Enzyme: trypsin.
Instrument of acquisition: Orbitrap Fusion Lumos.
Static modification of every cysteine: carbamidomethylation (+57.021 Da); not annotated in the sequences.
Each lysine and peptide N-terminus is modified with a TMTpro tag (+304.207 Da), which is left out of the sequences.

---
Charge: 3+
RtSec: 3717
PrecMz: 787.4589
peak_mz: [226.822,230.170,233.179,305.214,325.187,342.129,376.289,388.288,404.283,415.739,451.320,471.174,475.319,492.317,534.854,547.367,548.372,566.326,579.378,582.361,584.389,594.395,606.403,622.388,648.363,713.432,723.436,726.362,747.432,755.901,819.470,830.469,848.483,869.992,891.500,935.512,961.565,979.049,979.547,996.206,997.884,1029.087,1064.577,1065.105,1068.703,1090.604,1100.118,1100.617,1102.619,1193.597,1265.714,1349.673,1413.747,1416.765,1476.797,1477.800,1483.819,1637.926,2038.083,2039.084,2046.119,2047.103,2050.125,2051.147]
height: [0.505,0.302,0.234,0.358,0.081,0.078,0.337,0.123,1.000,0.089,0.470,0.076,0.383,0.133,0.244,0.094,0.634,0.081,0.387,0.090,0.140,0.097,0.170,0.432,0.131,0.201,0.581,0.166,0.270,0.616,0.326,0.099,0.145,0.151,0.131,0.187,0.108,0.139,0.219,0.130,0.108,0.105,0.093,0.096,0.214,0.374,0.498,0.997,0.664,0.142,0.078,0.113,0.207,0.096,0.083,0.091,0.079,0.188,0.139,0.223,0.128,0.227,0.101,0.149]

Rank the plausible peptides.
VAFTPDEEVGKGAK, 99%

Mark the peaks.
451.320 = y1, 579.378 = y3, 1068.703 = y5, 534.854 = y5++, 584.389 = y6++, 713.432 = y8++, 1637.926 = y10, 819.470 = y10++, 869.992 = y11++, 979.049 = y13++, 404.283 = b1, 475.319 = b2, 622.388 = b3, 723.436 = b4, 935.512 = b6, 1193.597 = b8, 891.500 = b11++, 376.289 = a1, 594.395 = a3, 342.129 = PDE internal, 471.174 = PDEE internal, 305.214 = intact tag, 979.547 = y13++ iso1
Likely interfering peptide: ANTGVTLEPINSQNAPK [z=3] - 548.372 = y2, 648.363 = b4, 747.432 = b5, 848.483 = b6, 961.565 = b7, 1090.604 = b8